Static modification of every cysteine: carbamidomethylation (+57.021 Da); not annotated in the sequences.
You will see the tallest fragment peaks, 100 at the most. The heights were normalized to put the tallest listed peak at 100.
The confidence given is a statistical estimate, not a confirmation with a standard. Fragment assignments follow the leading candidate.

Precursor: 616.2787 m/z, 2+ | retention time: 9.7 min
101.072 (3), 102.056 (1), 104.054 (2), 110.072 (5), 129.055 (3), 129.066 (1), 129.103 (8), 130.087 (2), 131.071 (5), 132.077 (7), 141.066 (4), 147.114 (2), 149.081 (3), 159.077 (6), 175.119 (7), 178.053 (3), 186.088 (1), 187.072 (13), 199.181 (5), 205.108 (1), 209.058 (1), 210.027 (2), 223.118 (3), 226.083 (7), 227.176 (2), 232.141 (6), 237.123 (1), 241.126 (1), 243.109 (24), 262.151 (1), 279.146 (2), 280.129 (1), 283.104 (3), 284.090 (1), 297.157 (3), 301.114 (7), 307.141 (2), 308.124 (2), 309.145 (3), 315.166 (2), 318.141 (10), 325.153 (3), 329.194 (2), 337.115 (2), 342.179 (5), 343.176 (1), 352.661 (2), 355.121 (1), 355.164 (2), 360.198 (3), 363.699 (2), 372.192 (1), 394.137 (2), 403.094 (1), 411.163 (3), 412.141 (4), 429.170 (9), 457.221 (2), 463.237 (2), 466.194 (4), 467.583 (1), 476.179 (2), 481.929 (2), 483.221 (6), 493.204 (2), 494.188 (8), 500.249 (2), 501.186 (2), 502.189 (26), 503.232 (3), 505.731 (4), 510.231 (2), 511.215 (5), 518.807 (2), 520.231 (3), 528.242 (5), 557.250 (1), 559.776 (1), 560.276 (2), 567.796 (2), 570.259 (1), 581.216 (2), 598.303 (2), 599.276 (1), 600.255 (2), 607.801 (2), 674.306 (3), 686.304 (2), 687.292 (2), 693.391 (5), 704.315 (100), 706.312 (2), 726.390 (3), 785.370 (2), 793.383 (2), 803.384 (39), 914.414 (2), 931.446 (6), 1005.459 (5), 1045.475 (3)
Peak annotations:
| m/z | ion |
|---|---|
| 101.072 | Imm-Q |
| 102.056 | Imm-E |
| 159.077 | a2+ |
| 175.119 | y1+ |
| 186.088 | internal QG |
| 187.072 | b2+ |
| 232.141 | y2+ |
| 243.109 | internal NQ |
| 283.104 | b3-H2O+ |
| 284.090 | b3-NH3+ |
| 297.157 | internal QVS-H2O |
| 301.114 | b3+ |
| 309.145 | y5++ |
| 315.166 | internal QVS |
| 342.179 | internal NQV |
| 343.176 | y3-NH3+ |
| 352.661 | y6++ |
| 360.198 | y3+ |
| 411.163 | b4-H2O+ |
| 429.170 | b4+ |
| 457.221 | y8-H2O++ |
| 500.249 | a5+ |
| 510.231 | b5-H2O+ |
| 511.215 | b5-NH3+ |
| 520.231 | y4+ |
| 528.242 | b5+ |
| 600.255 | y5-NH3+ |
| 686.304 | y6-H2O+ |
| 687.292 | y6-NH3+ |
| 704.315 | y6+ |
| 785.370 | y7-H2O+ |
| 803.384 | y7+ |
| 914.414 | y8-NH3+ |
| 931.446 | y8+ |
Top candidate: GENQVSPCQGR
Estimated probability: 0.99
Also possible: nothing close
Theoretical neutral mass: 1230.5411 Da
Error: +1.4 ppm
Share of listed intensity explained: 57%
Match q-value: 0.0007
Source protein: Urea transporter 1 (SLC14A1, Q13336)
Residues: 18-28
Organism: Homo sapiens
Order not fixed by the main ion series: G1-E2

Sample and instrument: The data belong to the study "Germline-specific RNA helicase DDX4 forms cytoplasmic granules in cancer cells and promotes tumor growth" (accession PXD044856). This one is from Homo sapiens. Immunoprecipitation with anti-DDX4 or control IgG; peptides separated on a 15 cm C18 nano-column with a 40 min gradient on Easy-nLC1200 coupled to Q Exactive HF, data-dependent top-10 HCD. Digestion protease: trypsin. Dissociation method: HCD.